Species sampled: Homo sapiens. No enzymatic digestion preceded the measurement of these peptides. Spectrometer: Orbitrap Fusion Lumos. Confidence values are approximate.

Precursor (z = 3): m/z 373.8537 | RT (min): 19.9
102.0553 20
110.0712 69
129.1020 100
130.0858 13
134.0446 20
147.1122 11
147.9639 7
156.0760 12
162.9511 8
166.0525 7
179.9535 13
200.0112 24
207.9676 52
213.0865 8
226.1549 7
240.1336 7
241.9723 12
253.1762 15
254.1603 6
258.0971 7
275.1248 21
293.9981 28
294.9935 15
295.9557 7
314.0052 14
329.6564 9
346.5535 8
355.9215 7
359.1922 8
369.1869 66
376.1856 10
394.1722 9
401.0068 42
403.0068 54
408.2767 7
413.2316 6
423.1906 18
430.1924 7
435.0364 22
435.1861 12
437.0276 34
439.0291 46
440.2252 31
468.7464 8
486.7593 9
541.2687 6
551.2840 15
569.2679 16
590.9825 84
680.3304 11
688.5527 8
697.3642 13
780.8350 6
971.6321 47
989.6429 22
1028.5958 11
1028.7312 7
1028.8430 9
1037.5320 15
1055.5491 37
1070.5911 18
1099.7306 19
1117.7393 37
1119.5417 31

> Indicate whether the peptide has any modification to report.
Yes. Reportable: oxidation on M9.

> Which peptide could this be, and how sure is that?
RPDAEKKEM[Oxidation]
Confidence: high

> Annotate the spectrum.
m/z 166.05: y1
m/z 423.19: y3
m/z 551.28: y4
m/z 680.33: y5
m/z 376.19: y6^2
m/z 254.16: b2
m/z 369.19: b3
m/z 440.23: b4
m/z 569.27: b5
m/z 697.36: b6
m/z 413.23: b7^2
m/z 359.19: y3-CH4SO
m/z 468.75: b8-H2O^2
m/z 541.27: a5
m/z 1119.54: p
m/z 102.06: imm(E)

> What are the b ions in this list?
b2, b3, b4, b5, b6 and b7.

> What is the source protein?
Actin-related protein 2/3 complex subunit 2 (ARPC2, O15144), residues 281 to 289.

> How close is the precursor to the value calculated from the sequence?
That is an error of +0.2 ppm, since the calculated m/z is 373.8536.

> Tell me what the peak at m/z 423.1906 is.
The ion y3 gives the peak at m/z 423.1906; it corresponds to the last 3 residues (KEM), charge 1+.